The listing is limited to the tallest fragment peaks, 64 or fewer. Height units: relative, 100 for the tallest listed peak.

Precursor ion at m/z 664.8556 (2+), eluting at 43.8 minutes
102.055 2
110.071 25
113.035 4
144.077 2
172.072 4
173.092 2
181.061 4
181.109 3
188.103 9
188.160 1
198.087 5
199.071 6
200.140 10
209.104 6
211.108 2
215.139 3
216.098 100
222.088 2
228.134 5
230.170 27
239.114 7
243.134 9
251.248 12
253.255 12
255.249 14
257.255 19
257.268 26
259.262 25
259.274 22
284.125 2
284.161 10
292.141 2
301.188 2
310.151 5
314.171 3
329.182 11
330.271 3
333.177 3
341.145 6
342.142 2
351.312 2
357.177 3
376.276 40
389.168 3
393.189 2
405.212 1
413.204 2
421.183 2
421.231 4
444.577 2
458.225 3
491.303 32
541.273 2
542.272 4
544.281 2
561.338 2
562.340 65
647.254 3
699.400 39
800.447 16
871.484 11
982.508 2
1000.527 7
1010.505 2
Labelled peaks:
102.06 immonium E
110.07 immonium H
173.09 int AT
181.11 int HA-CO
188.10 a2
198.09 b2-H2O
199.07 b2-NH3
200.14 int NI-CO
209.10 int HA
215.14 int IE-CO
216.10 b2
228.13 int NI
230.17 cleaved tag
239.11 int TH
243.13 int IE
292.14 int ATH-H2O
301.19 a3
310.15 int ATH
314.17 int IEA
329.18 b3
357.18 int NIE
376.28 y1
458.23 b4
491.30 y2
562.34 y3
699.40 y4
800.45 y5
871.48 y6
982.51 y7-H2O
1000.53 y7
Proposed sequence: TNIEATHADK[TMT6plex] [99%]
Modified residues: a TMT 6/10/11-plex tag on K10; Share of listed intensity explained: 69%; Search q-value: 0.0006; Precursor neutral mass: 1327.697 Da; Residues the ladder does not order: T1-N2

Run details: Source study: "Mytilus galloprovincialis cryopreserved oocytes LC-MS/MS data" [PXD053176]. The sample analysed here came from Mytilus galloprovincialis. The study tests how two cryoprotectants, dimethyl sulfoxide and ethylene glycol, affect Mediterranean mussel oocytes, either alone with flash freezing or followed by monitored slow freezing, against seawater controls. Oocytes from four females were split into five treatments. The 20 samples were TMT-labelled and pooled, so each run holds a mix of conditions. Conditions of this sample: material: oocytes; multiplexed conditions: seawater control, DMSO 1.5 M, ethylene glycol 1.5 M, each cryoprotectant with flash freezing or monitored slow freezing; fraction: 1. The digest was prepared with trypsin. MS instrument: LTQ Orbitrap Elite.